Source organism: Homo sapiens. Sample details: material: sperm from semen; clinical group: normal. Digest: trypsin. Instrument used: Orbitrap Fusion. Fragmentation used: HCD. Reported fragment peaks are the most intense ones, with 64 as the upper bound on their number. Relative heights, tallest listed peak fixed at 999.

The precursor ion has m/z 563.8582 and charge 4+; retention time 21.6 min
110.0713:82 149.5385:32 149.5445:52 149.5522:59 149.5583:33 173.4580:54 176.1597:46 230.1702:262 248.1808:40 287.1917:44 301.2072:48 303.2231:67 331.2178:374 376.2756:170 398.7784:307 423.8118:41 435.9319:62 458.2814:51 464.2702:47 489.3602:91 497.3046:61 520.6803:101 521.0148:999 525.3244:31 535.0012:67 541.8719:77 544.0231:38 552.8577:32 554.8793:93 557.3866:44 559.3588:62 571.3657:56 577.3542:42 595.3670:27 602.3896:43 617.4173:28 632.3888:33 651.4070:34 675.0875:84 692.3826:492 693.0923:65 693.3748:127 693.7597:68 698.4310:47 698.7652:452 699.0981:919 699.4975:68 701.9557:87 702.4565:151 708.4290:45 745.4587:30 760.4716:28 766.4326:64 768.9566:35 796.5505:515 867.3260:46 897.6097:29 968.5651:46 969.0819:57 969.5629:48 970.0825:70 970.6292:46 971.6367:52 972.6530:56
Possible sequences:
  (+229.16)-AYIN(+0.98)K(+229.16)VEELK(+229.16)K(+229.16) (prob. 98%)
Molecular formula: C93[13C]16H182N18[15N]4O27 | Monoisotopic mass: 2251.3963 Da | Intensity explained: 30% | Source protein: Acyl-CoA-binding protein (DBI, P07108) | Residues: 73-83 | Taxon: Homo sapiens | Observed mass: 2251.404 Da
Labelled peaks:
376.2756,y1
423.8118,y3++
552.8577,y5++
602.3896,y6++
521.0148,y7+++
559.3588,y8+++
651.4070,y10+++
301.2072,b1
464.2702,b2
577.3542,b3
692.3826,b4
525.3244,b5++
230.1702,tag ion